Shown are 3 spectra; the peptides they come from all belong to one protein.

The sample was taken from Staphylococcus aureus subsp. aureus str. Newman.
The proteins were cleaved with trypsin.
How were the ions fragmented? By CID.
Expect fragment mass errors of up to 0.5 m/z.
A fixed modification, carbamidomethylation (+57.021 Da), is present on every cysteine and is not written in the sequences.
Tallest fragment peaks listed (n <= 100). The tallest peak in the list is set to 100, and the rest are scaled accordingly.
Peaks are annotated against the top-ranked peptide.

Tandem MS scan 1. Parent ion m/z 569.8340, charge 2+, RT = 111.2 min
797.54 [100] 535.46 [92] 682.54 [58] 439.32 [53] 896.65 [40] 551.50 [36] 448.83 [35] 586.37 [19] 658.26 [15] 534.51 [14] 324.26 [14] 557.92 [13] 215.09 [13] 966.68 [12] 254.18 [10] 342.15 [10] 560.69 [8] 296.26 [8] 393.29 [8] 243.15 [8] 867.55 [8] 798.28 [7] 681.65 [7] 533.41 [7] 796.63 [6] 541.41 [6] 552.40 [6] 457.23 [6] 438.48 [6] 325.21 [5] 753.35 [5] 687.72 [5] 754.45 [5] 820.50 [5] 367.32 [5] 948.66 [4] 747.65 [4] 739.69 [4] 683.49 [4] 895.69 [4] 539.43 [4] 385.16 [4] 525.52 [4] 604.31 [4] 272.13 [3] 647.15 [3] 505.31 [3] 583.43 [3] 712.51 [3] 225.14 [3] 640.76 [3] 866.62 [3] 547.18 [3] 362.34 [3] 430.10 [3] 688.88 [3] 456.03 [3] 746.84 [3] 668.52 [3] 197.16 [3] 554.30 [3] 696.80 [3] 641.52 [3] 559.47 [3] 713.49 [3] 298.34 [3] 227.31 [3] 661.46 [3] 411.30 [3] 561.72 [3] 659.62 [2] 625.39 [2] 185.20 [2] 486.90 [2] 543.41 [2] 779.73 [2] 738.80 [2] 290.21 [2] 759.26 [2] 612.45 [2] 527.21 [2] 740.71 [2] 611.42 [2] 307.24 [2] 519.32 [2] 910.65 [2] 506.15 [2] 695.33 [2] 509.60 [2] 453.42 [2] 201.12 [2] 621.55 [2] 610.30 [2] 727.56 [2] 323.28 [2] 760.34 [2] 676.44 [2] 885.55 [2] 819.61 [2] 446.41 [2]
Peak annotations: 254.18 -> y2 +VK(+8) | 367.32 -> y3 +L | 438.48 -> y4 +A | 535.46 -> y5 +P | 682.54 -> y6 +F | 797.54 -> y7 +D | 896.65 -> y8 +V | 448.83 -> y8(2+) | 243.15 -> b2 +EL | 457.23 -> b4 +VD | 604.31 -> b5 +F | 885.55 -> b8 +PAL | 225.14 -> b2-H2O | 324.26 -> b3-H2O | 439.32 -> b4-H2O | 586.37 -> b5-H2O | 867.55 -> b8-H2O | 966.68 -> b9-H2O | 215.09 -> a2 | 342.15 -> b3 or y6(2+) | 560.69 -> p-H2O(2+)
Shortlist:
- ELVDFPALVK(+8)	0.99

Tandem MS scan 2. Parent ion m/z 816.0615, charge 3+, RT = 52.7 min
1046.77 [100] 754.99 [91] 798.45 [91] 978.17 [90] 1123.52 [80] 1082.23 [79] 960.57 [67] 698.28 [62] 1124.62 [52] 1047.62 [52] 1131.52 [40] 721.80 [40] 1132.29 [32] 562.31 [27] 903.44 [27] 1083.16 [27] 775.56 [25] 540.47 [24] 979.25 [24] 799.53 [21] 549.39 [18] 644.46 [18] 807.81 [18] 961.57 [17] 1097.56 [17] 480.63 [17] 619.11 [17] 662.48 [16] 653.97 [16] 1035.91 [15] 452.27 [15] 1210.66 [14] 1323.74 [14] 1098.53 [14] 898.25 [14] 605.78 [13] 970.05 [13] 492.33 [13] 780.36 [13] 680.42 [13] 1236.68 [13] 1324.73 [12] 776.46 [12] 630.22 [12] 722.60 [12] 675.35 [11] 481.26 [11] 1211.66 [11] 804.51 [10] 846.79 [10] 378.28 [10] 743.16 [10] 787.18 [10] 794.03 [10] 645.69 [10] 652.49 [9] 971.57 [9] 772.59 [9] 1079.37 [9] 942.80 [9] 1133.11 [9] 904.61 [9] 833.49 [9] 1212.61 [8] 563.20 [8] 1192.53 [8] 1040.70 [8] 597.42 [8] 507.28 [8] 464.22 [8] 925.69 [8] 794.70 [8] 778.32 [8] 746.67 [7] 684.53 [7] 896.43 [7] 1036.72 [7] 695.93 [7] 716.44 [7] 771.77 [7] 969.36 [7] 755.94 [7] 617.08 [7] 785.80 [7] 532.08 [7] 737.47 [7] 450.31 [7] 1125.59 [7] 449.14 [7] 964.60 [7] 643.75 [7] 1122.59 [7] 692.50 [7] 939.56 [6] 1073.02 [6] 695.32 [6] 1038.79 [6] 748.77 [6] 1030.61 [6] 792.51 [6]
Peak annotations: 378.28 -> y3 +GK(+8)R(+10) | 507.28 -> y4 +E | 644.46 -> y5 +H | 775.56 -> y6 +M | 903.44 -> y8 +GA | 960.57 -> y9 +G | 1123.52 -> y10 +Y | 1236.68 -> y11 +I | 619.11 -> y11(2+) | 675.35 -> y12(2+) +L | 833.49 -> y15(2+) +DNS | 898.25 -> y16(2+) +E | 978.17 -> y17(2+) +C | 1046.77 -> y18(2+) +H | 698.28 -> y18(3+) | 1082.23 -> y19(2+) +A | 721.80 -> y19(3+) | 492.33 -> b5 | 652.49 -> b6 +C | 896.43 -> b8 +ED | 1097.56 -> b10 +NS | 549.39 -> b10(2+) | 1210.66 -> b11 +L | 605.78 -> b11(2+) | 1323.74 -> b12 +I | 662.48 -> b12(2+) | 772.59 -> b14(2+) +YG | 754.99 -> y20(3+) or b21(3+) | 1131.52 -> y20(2+) or b21(2+) | 776.46 -> y6 M+1 | 904.61 -> y8 M+1 | 961.57 -> y9 M+1 | 1098.53 -> b10 M+1 | 1124.62 -> y10 M+1 | 1211.66 -> b11 M+1 | 1324.73 -> b12 M+1
Shortlist:
- AIVAHCEDNSLIYGGAMHEGK(+8)R(+10)	0.99

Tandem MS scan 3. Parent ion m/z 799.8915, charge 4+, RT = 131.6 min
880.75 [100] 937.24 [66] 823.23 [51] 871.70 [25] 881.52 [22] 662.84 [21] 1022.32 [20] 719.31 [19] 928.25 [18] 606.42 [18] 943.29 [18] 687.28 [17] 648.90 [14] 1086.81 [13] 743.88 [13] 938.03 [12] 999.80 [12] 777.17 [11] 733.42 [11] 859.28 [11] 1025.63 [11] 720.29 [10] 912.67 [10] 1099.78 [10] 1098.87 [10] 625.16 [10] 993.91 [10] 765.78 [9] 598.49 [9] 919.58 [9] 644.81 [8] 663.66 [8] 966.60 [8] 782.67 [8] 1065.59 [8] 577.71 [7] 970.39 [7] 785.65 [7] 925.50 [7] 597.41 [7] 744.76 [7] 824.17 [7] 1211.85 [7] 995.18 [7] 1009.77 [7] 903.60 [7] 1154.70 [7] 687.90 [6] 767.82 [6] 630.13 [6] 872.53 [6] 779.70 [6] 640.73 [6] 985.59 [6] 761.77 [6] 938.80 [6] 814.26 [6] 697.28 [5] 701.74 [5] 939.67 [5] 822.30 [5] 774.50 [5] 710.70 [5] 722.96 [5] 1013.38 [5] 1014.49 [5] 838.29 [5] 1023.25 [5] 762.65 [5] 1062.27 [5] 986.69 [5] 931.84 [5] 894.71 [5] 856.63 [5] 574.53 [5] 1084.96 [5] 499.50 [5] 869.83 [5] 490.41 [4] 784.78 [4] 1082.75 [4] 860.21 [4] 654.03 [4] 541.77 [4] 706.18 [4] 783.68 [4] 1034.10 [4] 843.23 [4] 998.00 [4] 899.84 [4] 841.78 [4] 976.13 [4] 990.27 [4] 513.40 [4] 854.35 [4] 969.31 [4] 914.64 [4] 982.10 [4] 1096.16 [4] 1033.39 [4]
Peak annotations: 490.41 -> y4 | 914.64 -> y8 | 985.59 -> y9 +A | 1098.87 -> y10 +I | 823.23 -> y15(2+) | 880.75 -> y16(2+) +D | 937.24 -> y17(2+) +L | 993.91 -> y18(2+) +L | 1022.32 -> y19(2+) +G | 1086.81 -> y20(2+) +E | 1025.63 -> b9 | 1154.70 -> b10 +E | 1211.85 -> b11 +G | 606.42 -> b11(2+) | 777.17 -> b14(2+) +LLD | 871.70 -> y16-H2O(2+) | 928.25 -> y17-H2O(2+) | 912.67 -> b8 or b17(2+)
Shortlist:
- STEDR(+10)EALLEGLLDGTIDCIATDHAPHAR(+10)	0.99

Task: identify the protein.
Dihydroorotase (pyrC, P65905).

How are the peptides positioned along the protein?
ELVDFPALVK (132-141), AIVAHCEDNSLIYGGAMHEGKR (173-194), STEDREALLEGLLDGTIDCIATDHAPHAR (281-309).

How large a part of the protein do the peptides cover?
In residues: 61 of 424, or 14%.